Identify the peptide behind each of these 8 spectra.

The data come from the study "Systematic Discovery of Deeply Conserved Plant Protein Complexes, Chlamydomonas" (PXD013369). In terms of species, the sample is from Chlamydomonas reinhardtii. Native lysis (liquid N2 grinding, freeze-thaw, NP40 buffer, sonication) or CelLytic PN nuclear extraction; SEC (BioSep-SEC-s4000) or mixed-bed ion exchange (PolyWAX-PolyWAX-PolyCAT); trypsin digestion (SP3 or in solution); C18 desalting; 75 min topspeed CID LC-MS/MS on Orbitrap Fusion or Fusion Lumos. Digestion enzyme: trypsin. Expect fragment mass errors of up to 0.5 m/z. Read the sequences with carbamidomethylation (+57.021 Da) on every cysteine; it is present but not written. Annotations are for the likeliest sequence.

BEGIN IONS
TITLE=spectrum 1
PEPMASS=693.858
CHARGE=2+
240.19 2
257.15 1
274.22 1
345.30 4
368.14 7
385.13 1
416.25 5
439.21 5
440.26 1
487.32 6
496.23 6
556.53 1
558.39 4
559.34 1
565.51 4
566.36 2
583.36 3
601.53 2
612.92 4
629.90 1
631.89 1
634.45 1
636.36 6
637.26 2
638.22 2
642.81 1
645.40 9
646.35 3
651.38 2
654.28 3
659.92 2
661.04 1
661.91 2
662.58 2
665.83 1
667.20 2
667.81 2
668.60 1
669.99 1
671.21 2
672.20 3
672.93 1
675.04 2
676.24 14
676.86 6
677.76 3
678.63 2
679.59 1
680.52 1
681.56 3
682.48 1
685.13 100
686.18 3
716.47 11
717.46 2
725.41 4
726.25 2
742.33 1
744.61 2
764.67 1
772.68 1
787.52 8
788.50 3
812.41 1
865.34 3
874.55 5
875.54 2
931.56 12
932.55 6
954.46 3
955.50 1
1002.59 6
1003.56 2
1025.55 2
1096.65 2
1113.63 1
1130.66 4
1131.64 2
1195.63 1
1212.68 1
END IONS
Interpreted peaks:
345.30 → y3
368.14 → b3-NH3
416.25 → y4
439.21 → b4-NH3
440.26 → b4-NH3 13C
487.32 → y5
496.23 → b5-NH3
558.39 → y6
559.34 → y6 13C
583.36 → b6-NH3
645.40 → y7
646.35 → y7 13C
654.28 → b7-NH3
685.13 → prec-H2O(2+)
716.47 → y8
717.46 → y8 13C
725.41 → b8-NH3
726.25 → b8-NH3 13C
787.52 → y9
788.50 → y9 13C
874.55 → y10
875.54 → y10 13C
931.56 → y11
932.55 → y11 13C
954.46 → b11-NH3
955.50 → b11-NH3 13C
1002.59 → y12
1003.56 → y12 13C
1025.55 → b12-NH3
1096.65 → b13-NH3
1130.66 → y13
1131.64 → y13 13C
Peptide call: QQQAGSAASAAAAVR
Estimated probability: 0.99
PTMs: none
Explained intensity: 69%
Neutral mass: 1385.701 Da

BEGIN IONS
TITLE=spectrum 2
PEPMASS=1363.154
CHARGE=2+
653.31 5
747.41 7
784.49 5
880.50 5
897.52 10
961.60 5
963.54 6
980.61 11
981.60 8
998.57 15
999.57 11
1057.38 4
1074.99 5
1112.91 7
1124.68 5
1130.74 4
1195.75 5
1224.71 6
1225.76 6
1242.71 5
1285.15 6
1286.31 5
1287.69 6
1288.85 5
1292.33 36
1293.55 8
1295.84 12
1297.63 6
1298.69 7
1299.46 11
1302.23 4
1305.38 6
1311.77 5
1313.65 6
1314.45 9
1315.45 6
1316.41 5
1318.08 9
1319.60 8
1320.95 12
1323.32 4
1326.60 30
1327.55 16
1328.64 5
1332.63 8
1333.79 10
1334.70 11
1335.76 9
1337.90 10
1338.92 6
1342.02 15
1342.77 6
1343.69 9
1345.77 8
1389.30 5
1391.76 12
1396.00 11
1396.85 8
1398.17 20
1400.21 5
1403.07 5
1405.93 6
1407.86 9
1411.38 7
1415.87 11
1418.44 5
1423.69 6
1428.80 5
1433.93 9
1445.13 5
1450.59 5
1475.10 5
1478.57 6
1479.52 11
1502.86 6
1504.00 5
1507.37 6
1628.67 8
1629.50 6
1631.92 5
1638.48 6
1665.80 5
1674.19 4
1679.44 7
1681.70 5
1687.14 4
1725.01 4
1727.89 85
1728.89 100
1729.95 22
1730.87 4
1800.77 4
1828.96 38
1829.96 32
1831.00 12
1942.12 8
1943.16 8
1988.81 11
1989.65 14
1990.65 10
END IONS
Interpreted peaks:
653.31 → b7-H2O
747.41 → y6
784.49 → b8
880.50 → b9-NH3
897.52 → b9
961.60 → y8
980.61 → b10-H2O
998.57 → b10
999.57 → b10 13C
1124.68 → y9
1195.75 → a12
1287.69 → y10
1288.85 → y10 13C
1292.33 → y23(2+)
1415.87 → y12
1502.86 → y13
1504.00 → y13 13C
1727.89 → y15
1728.89 → y15 13C
1828.96 → y16
1829.96 → y16 13C
1942.12 → y17
1943.16 → y17 13C
Peptide call: AANDIADLLTPQSGAYYDVWLDGEK
Estimated probability: 0.90
PTMs: none
Explained intensity: 41%
Neutral mass: 2724.293 Da

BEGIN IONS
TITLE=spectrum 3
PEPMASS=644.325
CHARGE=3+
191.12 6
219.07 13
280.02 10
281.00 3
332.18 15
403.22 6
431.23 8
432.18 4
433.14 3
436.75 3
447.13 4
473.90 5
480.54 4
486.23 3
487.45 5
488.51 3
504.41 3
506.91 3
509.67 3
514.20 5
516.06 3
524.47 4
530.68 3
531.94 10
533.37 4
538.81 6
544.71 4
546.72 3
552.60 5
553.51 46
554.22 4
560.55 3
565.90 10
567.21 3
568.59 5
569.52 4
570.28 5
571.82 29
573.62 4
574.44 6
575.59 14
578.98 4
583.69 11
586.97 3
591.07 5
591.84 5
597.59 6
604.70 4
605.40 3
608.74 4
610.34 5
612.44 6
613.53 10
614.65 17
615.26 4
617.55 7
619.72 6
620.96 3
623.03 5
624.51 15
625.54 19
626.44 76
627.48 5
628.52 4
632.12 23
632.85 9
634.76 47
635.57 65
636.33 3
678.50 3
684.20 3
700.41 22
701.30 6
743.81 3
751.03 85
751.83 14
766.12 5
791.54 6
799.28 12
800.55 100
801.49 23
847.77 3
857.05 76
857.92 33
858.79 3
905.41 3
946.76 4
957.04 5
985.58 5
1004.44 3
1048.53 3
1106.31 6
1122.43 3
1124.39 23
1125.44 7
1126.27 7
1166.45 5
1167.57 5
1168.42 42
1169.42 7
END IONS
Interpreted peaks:
191.12 → a2
219.07 → b2
332.18 → b3
431.23 → b4
436.75 → b8(2+)
565.90 → y15-H2O(3+) or y15-NH3(3+)
571.82 → y15(3+)
624.51 → b11(2+)
684.20 → y6
700.41 → y12(2+)
751.03 → y13(2+)
799.28 → y7
800.55 → y14(2+)
857.05 → y15(2+)
985.58 → b9
Peptide call: AFIVTDKPLFDMGYADK
Estimated probability: 0.99
PTMs: none
Explained intensity: 34%
Neutral mass: 1929.953 Da

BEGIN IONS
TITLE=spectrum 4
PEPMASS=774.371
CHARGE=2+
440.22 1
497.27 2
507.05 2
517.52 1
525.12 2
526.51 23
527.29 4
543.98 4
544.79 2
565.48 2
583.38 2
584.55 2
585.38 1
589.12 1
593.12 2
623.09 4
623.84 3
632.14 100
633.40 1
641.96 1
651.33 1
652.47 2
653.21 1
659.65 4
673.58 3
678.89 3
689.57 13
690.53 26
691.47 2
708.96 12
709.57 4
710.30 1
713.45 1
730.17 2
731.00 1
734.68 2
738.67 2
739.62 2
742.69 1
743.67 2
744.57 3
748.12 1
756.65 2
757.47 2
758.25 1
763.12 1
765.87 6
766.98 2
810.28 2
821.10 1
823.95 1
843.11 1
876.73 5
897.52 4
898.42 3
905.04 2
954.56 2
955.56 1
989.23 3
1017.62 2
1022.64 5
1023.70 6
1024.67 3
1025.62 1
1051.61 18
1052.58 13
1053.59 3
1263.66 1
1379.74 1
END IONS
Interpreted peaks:
497.27 → b5
526.51 → y10(2+)
583.38 → y11(2+)
632.14 → y12(2+)
689.57 → y13(2+)
897.52 → y8
898.42 → y8 13C
1051.61 → y10
1052.58 → y10 13C
Peptide call: AVDPNPGPSWSAGHR
Estimated probability: 0.99
PTMs: none
Explained intensity: 52%
Neutral mass: 1546.727 Da

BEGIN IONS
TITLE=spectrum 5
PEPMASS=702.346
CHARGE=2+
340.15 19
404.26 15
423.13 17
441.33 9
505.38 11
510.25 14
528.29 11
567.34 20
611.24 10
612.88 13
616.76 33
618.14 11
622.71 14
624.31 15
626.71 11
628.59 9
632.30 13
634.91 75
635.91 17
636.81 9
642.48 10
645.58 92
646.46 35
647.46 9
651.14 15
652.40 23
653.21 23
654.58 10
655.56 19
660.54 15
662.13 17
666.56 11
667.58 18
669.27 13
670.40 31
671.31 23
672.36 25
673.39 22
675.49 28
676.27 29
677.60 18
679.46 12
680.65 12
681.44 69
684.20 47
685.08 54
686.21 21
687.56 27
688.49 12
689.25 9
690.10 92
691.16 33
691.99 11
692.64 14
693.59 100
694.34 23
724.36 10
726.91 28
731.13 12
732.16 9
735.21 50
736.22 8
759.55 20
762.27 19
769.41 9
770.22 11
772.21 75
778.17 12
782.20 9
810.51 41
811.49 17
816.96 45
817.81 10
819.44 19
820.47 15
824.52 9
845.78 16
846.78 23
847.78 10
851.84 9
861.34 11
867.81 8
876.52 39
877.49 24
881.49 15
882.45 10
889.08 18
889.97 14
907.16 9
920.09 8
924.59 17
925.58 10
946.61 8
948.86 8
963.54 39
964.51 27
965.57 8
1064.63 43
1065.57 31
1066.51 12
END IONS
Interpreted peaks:
340.15 → b5
404.26 → y4
441.33 → b6
505.38 → y5
510.25 → b7-H2O
528.29 → b7
567.34 → b8-H2O
624.31 → b9-H2O
642.48 → b9
645.58 → y15(2+)
693.59 → prec-H2O(2+)
819.44 → y9
876.52 → y10
877.49 → y10 13C
881.49 → b12-H2O
882.45 → b12-H2O 13C
963.54 → y11
964.51 → y11 13C
1064.63 → y12
1065.57 → y12 13C
Peptide call: GGPGATSGGGSLTASAR
Estimated probability: 0.99
PTMs: none
Explained intensity: 25%
Neutral mass: 1402.677 Da

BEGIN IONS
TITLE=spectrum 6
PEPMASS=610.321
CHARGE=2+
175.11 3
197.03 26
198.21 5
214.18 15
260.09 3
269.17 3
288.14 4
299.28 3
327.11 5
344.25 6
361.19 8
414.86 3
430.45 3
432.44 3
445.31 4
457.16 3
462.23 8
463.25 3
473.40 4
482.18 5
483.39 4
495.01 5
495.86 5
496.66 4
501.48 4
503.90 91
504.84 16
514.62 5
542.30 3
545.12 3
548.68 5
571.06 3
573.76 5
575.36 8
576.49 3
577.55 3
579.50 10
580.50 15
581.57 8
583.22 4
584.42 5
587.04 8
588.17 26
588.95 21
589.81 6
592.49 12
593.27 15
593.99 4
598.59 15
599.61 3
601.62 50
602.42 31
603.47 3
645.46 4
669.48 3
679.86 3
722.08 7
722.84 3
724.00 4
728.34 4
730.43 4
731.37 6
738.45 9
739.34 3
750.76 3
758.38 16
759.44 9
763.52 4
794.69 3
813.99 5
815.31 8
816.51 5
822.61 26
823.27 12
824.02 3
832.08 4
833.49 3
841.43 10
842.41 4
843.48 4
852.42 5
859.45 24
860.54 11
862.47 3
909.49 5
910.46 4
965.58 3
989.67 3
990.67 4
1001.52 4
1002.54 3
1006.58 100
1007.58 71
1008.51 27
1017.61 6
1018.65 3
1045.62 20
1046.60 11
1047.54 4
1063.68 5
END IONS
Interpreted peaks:
175.11 → y1
197.03 → b2-NH3
214.18 → b2
344.25 → y2-NH3
361.19 → y2
445.31 → y3-NH3
462.23 → y3
503.90 → y8(2+)
575.36 → y4
576.49 → y4 13C
601.62 → prec-H2O(2+)
645.46 → b6
738.45 → y5
739.34 → y5 13C
758.38 → b7
759.44 → b7 13C
841.43 → b8-H2O
852.42 → y6
859.45 → b8
860.54 → b8 13C
909.49 → y7
910.46 → y7 13C
1006.58 → y8
1007.58 → y8 13C
1017.61 → a9
1045.62 → b9
1046.60 → b9 13C
Peptide call: GRPGNYLTWR
Estimated probability: 0.99
PTMs: none
Explained intensity: 53%
Neutral mass: 1218.627 Da

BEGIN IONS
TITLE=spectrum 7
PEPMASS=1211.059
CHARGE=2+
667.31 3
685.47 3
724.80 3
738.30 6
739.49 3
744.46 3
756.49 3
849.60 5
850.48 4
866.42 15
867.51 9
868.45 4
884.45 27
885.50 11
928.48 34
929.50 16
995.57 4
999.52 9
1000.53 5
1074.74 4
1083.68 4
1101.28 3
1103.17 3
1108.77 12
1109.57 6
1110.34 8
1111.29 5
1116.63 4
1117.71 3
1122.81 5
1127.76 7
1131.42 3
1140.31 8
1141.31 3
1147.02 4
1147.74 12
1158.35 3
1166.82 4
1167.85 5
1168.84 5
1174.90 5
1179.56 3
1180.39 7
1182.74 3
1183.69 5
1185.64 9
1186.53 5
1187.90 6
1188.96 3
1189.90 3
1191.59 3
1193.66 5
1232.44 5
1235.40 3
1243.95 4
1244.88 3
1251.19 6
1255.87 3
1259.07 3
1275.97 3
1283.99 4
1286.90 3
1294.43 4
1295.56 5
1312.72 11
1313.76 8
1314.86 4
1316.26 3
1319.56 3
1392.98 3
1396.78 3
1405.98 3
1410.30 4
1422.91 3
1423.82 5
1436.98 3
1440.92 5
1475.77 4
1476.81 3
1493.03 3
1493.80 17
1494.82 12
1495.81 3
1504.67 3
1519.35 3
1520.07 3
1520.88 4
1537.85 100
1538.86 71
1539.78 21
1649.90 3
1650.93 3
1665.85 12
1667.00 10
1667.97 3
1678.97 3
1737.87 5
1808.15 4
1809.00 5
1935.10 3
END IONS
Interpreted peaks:
667.31 → b9-H2O
685.47 → b9
738.30 → b10-H2O
744.46 → y8
756.49 → b10
866.42 → b11-H2O
884.45 → b11
885.50 → b11 13C
928.48 → y10
929.50 → y10 13C
999.52 → y11
1000.53 → y11 13C
1127.76 → y12
1140.31 → y26(2+)
1312.72 → y14
1313.76 → y14 13C
1423.82 → y16-NH3
1475.77 → b18-H2O
1493.80 → b18
1494.82 → b18 13C
1520.88 → y17-NH3
1537.85 → y17
1538.86 → y17 13C
1665.85 → y18
1667.00 → y18 13C
Peptide call: AAGGQGGDAAQPGAGQQAPSGGAASEPR
Estimated probability: 0.90
PTMs: none
Explained intensity: 55%
Neutral mass: 2420.103 Da

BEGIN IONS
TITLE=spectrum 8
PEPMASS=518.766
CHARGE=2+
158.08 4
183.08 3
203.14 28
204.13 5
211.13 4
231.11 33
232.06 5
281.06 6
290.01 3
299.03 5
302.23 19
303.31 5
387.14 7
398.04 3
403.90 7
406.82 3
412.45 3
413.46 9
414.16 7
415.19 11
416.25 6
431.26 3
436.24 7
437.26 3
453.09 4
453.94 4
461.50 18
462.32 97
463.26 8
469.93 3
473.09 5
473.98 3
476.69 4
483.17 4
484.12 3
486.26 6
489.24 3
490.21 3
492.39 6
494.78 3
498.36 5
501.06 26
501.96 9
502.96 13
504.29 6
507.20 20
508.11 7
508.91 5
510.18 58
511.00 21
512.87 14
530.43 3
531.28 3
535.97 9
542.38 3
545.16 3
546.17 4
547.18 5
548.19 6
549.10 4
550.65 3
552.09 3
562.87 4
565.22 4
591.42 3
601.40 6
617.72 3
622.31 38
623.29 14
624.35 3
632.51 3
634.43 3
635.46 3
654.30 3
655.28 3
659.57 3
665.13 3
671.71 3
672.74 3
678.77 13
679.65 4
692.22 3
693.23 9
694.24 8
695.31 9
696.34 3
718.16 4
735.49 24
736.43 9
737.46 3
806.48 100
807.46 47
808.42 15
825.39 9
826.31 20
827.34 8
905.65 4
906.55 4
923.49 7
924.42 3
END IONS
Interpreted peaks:
203.14 → a2
231.11 → b2
302.23 → b3
415.19 → b4
436.24 → y3
437.26 → y3 13C
507.20 → y4
508.11 → y4 13C
510.18 → prec-H2O(2+)
530.43 → b5
601.40 → b6
622.31 → y5
623.29 → y5 13C
735.49 → y6
736.43 → y6 13C
806.48 → y7
807.46 → y7 13C
Peptide call: MVALDANFR
Estimated probability: 0.99
PTMs: none
Explained intensity: 43%
Neutral mass: 1035.517 Da